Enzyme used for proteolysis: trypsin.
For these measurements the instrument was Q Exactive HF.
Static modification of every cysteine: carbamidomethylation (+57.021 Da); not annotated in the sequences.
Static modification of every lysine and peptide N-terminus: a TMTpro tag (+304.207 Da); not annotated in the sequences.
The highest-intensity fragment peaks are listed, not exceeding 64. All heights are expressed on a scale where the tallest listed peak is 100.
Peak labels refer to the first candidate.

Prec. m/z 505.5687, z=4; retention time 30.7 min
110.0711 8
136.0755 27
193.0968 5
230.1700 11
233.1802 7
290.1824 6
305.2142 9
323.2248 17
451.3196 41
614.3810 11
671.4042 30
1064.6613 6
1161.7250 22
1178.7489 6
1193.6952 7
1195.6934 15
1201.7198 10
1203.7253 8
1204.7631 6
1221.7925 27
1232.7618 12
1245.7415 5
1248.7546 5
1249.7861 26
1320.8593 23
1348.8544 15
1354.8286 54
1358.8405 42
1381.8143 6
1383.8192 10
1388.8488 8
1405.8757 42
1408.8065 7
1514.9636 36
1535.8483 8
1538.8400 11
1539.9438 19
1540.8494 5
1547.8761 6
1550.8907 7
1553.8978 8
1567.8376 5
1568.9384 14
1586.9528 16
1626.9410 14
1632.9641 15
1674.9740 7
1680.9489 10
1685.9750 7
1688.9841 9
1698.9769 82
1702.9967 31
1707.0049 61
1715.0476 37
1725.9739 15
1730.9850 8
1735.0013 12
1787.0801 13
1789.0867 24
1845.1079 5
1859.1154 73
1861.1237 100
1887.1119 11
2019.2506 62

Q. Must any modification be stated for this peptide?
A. Nope.

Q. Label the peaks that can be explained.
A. 136.0755 is Imm-Y; 305.2142 is intact tag; 451.3196 is y1; 614.3810 is y2; 671.4042 is y3; 1161.7250 is b5-NH3; 1178.7489 is b5; 1221.7925 is a6; 1232.7618 is b6-NH3; 1249.7861 is b6; 1320.8593 is a7; 1348.8544 is b7; 1388.8488 is b8-NH3; 1405.8757 is b8; 1568.9384 is b9; 2019.2506 is prec

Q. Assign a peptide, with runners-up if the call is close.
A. KRPTSAVGYK - 99%

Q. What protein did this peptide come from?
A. Kinesin-like protein KIF3C (Kif3c, O55165), residues 678 to 687.

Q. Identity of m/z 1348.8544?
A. For m/z 1348.8544, the assignment is b7: the first 7 residues (KRPTSAV), charge 1+.